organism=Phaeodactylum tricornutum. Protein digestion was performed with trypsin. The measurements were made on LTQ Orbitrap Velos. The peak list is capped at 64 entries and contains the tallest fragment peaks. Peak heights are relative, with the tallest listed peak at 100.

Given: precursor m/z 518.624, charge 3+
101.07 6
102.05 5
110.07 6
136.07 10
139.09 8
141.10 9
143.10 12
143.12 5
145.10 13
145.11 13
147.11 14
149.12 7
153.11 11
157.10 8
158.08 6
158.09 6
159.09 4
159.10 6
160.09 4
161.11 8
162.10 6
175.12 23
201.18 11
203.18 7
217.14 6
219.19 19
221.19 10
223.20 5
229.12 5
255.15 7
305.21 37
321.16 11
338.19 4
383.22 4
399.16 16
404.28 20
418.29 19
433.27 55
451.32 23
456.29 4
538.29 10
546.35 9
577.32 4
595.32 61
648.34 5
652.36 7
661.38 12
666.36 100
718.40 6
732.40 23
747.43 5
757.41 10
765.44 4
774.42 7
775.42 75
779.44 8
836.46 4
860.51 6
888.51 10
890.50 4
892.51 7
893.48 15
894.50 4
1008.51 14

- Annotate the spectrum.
  175.12 is y1; 338.19 is y2; 538.29 is y4; 595.32 is y5; 666.36 is y6; 779.44 is y7; 836.46 is y8; 893.48 is y9; 1008.51 is y10; 433.27 is b1; 546.35 is b2; 661.38 is b3; 718.40 is b4; 775.42 is b5; 888.51 is b6; 158.09 is y1-NH3; 321.16 is y2-NH3; 577.32 is y5-H2O; 648.34 is y6-H2O; 757.41 is b5-H2O; 747.43 is a5; 860.51 is a6; 229.12 is internal ID; 101.07 is Q immonium; 136.07 is Y immonium

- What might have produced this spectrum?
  {"(+304.21)-QIDGGIAGSLYR": "very high, 99%"}